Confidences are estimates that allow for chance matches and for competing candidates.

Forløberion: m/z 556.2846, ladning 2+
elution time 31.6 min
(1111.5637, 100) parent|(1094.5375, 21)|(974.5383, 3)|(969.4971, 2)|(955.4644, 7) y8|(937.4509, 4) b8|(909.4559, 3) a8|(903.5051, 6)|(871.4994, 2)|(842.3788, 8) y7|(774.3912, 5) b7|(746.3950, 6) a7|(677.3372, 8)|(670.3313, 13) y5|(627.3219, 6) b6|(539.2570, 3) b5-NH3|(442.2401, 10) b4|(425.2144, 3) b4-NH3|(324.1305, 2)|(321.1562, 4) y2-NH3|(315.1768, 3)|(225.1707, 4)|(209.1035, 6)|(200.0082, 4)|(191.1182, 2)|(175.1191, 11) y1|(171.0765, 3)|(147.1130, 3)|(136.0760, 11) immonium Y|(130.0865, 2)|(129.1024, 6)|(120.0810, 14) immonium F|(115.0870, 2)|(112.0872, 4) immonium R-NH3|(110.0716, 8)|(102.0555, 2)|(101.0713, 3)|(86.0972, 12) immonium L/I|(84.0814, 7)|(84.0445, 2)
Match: RIGDNAFYR [high, 99%]
Modifications: none | Molecular formula: C49H74N16O14 | Error: -2.2 ppm | Cleavages seen: 6 of 8 | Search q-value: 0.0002

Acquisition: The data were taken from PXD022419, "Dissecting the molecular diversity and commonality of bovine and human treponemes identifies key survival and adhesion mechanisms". Proteins were subjected to digestion with trypsin. Measurements were performed with Q Exactive as the instrument.